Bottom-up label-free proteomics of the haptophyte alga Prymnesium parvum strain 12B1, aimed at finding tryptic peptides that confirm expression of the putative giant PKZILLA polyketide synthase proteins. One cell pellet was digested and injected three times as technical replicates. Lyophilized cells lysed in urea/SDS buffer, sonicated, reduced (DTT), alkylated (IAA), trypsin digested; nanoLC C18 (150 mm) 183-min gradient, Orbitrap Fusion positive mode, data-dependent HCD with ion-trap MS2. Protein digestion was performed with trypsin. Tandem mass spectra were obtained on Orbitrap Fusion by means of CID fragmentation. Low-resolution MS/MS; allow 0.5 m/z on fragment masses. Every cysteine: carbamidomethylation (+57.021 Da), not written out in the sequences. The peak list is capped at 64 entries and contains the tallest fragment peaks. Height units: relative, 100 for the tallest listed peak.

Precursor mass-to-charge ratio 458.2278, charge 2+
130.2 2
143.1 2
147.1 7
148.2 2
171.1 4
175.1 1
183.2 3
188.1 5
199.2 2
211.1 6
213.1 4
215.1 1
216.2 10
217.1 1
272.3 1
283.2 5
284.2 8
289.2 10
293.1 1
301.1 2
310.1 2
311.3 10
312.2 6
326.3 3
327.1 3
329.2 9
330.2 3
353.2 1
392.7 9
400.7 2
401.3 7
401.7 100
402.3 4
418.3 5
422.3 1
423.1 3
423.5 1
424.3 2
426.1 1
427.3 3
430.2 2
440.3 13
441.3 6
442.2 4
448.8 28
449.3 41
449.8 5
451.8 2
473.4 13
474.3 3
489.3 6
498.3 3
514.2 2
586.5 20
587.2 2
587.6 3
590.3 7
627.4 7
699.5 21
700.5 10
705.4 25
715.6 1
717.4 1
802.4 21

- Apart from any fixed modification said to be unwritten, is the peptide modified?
  No modifications to list.

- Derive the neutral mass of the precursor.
  Evaluating 2 × (m/z − 1.00728) gives 914.441 Da.

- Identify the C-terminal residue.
  R, arginine.

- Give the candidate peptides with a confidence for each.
  1. IPDTAENR, probability 99%

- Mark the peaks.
  y1 at 175.1, a2 at 183.2, b2 at 211.1, y2 at 289.2, b3 at 326.3, y7-H2O²⁺ at 392.7, y7²⁺ at 401.7, y3 at 418.3, b4 at 427.3, precursor-H2O²⁺ at 449.3, y4 at 489.3, b5 at 498.3, y5 at 590.3, b6 at 627.4, y6 at 705.4, y7 at 802.4

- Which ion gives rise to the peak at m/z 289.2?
  Ion y2 is the peak at m/z 289.2: the last 2 residues (NR), charge 1+.

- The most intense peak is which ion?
  The ion observed at m/z 401.7 is y7²⁺. It represents the last 7 residues (PDTAENR), charge 2+.

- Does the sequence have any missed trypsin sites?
  It has none.